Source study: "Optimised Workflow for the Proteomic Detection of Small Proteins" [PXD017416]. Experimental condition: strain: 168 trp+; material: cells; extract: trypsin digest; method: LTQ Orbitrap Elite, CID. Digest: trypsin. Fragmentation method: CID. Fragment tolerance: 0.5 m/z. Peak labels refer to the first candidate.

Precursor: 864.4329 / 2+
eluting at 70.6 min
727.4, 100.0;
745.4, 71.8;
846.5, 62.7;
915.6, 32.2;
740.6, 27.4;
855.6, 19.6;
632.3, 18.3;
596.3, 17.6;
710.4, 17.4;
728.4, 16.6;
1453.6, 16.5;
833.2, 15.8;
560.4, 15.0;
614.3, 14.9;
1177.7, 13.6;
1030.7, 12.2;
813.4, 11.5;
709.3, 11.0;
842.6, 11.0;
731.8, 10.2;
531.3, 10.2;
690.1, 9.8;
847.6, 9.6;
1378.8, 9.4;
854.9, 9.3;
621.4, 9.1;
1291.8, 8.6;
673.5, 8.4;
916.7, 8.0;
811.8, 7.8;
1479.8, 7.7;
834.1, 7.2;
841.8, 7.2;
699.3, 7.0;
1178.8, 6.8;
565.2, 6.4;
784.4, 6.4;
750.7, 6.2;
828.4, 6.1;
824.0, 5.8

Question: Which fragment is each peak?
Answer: 915.6 y8, 740.6 y13(2+), 855.6 precursor-18(2+), 1453.6 b13, 560.4 y5, 1177.7 y10, 1030.7 y9, 813.4 b7, 690.1 y12(2+), 1378.8 y12, 1291.8 y11, 673.5 y6, 916.7 y8 13C, 1479.8 y13, 1178.8 y10 13C, 784.4 y7-17

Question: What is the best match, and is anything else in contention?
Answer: TFTSNFDNQIGLDKK 0.99